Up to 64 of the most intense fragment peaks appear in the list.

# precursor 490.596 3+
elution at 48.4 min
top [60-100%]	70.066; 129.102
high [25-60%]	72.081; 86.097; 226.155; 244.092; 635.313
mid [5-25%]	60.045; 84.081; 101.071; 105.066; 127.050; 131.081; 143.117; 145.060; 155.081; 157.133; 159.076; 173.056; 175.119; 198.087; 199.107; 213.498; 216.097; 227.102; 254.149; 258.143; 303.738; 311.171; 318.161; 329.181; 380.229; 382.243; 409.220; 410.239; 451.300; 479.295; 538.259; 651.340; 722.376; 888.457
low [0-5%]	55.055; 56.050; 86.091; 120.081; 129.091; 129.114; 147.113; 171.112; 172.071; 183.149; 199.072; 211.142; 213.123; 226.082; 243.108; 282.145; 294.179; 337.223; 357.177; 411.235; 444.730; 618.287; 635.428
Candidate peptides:
  GDAIPKPGVPESFR (very high)
Modifications: none | Explained intensity: 63% | Bonds covered: 8 of 13 | Species: Fructobacillus tropaeoli | Observed mass: 1468.766 Da | Stretches of unproven order: G1-D2, P5-K6, P7-V9, S12-F13
Explained peaks:
immonium S	60.045
immonium P	70.066
immonium V	72.081
immonium K-NH3	84.081
immonium L/I	86.097
immonium F	120.081
immonium R	129.114
a2	145.060
int. PG	155.081
b2	173.056
y1	175.119
int. IP-CO	183.149
int. PE-CO	199.107
int. IP	211.142
a3	216.097
b3-H2O	226.082
int. PK	226.155
int. PE	227.102
b3	244.092
int. PGV	254.149
y5(2+)	318.161
a4	329.181
b4	357.177
int. PKPG	380.229
int. KPGV	382.243
y3	409.220
y8(2+)	444.730
int. PKPGV	479.295
y4	538.259
y5-NH3	618.287
y5	635.313
y8	888.457

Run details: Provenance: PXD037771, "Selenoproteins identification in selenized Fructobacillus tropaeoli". organism=Fructobacillus tropaeoli. Cell-free extract separated by SEC (Superdex 200) with ICP-MS detection of Se; main peak collected, reduced (DTT), alkylated (iodoacetamide), trypsin digested on filter; nanoLC C18 90 min gradient, Q Exactive HF MS/MS. Recorded for this sample: strain: CRL 2034; material: cell-free extract; medium: MRSf; time: 24 h growth; extract: size-exclusion chromatography selenium peak fraction, trypsin digest. Protease: trypsin. MS instrument: Q Exactive HF | fragmentation: HCD.